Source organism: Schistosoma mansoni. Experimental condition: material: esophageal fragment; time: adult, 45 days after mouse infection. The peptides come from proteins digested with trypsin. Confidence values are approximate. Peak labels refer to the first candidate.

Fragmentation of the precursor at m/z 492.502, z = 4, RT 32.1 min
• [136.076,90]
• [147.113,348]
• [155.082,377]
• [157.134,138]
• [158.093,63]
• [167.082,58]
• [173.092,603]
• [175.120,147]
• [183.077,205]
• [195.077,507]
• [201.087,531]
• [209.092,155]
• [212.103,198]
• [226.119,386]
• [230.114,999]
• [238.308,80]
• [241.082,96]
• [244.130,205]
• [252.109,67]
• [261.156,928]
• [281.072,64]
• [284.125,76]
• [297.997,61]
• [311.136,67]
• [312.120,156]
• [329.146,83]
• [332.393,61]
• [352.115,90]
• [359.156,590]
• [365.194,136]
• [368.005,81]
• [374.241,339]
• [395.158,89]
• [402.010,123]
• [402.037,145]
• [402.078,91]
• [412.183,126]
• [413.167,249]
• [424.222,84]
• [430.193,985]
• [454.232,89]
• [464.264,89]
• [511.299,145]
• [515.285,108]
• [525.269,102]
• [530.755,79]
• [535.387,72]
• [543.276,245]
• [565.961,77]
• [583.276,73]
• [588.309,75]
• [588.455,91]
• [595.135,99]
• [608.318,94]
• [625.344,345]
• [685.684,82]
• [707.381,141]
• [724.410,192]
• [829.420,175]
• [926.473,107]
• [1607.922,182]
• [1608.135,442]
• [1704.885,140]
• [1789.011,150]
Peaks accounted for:
y(1)+: 147.113
internal EA-CO: 173.092
internal EA-H2O: 183.077
internal EA: 201.087
b(2)-H2O+: 212.103
b(2)+: 230.114
y(2)-NH3+: 244.130
internal NH: 252.109
y(2)+: 261.156
internal QEA-H2O: 311.136
internal QEA: 329.146
b(3)+: 359.156
internal NHL: 365.194
y(3)+: 374.241
b(4)-H2O+: 412.183
b(4)-NH3+: 413.167
b(4)+: 430.193
internal VNHL: 464.264
y(4)+: 511.299
a(5)+: 515.285
b(5)-H2O+: 525.269
b(5)+: 543.276
y(5)-NH3+: 608.318
y(5)+: 625.344
y(6)-NH3+: 707.381
y(6)+: 724.410
Leading candidate: TQEALQAEEDKVNHLNK (prob. 99%)
Chemical formula: C82H135N25O31; Calculated mass: 1965.9756 Da; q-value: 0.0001; Stretches of unproven order: T1-Q2, Q6-K11